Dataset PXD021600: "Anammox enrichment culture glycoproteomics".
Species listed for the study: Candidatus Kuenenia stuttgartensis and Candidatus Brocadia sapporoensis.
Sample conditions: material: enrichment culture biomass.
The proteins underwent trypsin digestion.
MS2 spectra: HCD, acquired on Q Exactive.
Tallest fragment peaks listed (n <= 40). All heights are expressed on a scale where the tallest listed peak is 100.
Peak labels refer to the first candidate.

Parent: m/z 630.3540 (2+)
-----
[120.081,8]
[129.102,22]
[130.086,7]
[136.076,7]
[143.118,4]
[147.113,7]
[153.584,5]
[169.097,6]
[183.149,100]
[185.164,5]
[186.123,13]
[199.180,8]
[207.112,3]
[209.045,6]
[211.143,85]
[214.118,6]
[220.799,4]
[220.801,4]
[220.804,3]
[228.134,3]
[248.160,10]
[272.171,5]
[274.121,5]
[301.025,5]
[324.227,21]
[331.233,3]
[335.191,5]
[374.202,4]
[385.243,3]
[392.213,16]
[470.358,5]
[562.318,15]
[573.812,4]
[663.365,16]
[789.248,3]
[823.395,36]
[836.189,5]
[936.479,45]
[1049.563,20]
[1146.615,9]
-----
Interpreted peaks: 147.11 = y1 +K | 248.16 = y2 +T | 335.19 = y3 +S | 392.21 = y4 +G | 562.32 = y6 +GL | 663.37 = y7 +T | 823.40 = y8 +C(cam) | 936.48 = y9 +I | 1049.56 = y10 +I | 1146.62 = y11 +P | 573.81 = y11++ | 211.14 = b2 +IP | 324.23 = b3 +I | 129.10 = y1-H2O | 130.09 = y1-NH3 | 374.20 = y4-H2O | 183.15 = a2 | 228.13 = int GLG | 274.12 = int IC(cam)
Leading candidate: IPIIC(cam)TGLGSTK
Match probability: 0.99
Monoisotopic mass: 1258.6955 Da | Intensity explained: 79% | Protein match: Glutamate synthase (NADPH) large chain (KsCSTR_11170, Q1PYI0) | Protein positions: 113-124 | Measured neutral mass: 1258.693 Da | Order not fixed by the main ion series: G7-L8